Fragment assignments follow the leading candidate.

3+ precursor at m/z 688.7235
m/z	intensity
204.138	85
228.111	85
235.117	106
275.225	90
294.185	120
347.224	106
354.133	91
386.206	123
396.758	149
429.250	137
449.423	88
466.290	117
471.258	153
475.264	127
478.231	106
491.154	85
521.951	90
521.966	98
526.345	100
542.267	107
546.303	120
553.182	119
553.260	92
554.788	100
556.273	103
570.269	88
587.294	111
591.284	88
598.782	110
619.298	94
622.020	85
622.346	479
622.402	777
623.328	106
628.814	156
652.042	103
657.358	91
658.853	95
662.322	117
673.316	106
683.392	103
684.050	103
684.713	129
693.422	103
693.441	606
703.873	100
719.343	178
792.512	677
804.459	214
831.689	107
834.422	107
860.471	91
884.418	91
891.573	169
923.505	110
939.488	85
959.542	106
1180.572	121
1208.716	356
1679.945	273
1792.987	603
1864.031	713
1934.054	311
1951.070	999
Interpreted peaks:
622.402 y5
693.441 y6 +A
347.224 y6²⁺
792.512 y7 +V
396.758 y7²⁺
891.573 y8 +V
1208.716 y11 +SET
804.459 y15²⁺
1792.987 y17 +NA
1864.031 y18 +A
1951.070 y19 +S
386.206 b4
587.294 b12²⁺
923.505 y18-H2O²⁺
1934.054 y19-NH3
235.117 internal-PH
Interpretation: LSANADGKVSETVVAPHLKK
Assignment confidence: 99%
Formula: C90H154N26O29
Monoisotopic mass: 2063.1375 Da
Mass error: +5.4 ppm
Explained intensity: 52%
Backbone bonds with an ion: 10 of 19
Taxon: Brucella abortus
Neutral mass: 2063.149 Da
Stretches of unproven order: D6-V9, S10-T12, P16-K20

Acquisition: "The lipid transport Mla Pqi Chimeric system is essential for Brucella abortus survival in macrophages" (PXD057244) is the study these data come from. The specimen is from Brucella abortus. Peptides were generated by digestion with trypsin. MS instrument: timsTOF Pro.